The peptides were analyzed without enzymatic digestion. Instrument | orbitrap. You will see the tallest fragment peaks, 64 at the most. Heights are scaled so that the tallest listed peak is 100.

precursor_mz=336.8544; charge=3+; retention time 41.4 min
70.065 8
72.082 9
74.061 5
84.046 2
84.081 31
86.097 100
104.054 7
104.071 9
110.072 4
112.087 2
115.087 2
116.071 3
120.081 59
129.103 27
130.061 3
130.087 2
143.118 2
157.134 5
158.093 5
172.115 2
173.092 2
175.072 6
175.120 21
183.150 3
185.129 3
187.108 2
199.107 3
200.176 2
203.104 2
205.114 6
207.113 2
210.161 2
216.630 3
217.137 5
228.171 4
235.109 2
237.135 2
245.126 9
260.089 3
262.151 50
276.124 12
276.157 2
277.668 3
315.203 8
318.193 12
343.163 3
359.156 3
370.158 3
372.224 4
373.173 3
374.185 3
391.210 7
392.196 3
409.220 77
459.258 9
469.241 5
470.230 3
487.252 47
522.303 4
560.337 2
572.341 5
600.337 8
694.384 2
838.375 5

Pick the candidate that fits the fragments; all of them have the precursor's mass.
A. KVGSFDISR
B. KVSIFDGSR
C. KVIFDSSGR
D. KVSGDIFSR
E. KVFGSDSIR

The answer is D, KVSGDIFSR. b and y ions that find a matching peak: 4 for A, 4 for B, 2 for C, 10 for D and 3 for E.

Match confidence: 99%
Ion assignments: 86.097: imm. L/I; 409.220: y3; 120.081: imm. F; 262.151: y2; 487.252: b5; 84.081: imm. K-NH3; 175.120: y1; 459.258: a5; 72.082: imm. V; 245.126: y2-NH3; 600.337: b6; 315.203: b3; 391.210: y3-H2O; 205.114: y3++; 572.341: a6; 158.093: y1-NH3; 469.241: b5-H2O; 522.303: y4; 228.171: b2; 372.224: b4; 392.196: y3-NH3; 359.156: internal VSGD; 470.230: b5-NH3; 260.089: internal SGD; 373.173: internal SGDI; 207.113: internal FS-CO; 200.176: a2; 235.109: internal FS; 112.087: imm. R-NH3; 187.108: internal VS; 210.161: b2-H2O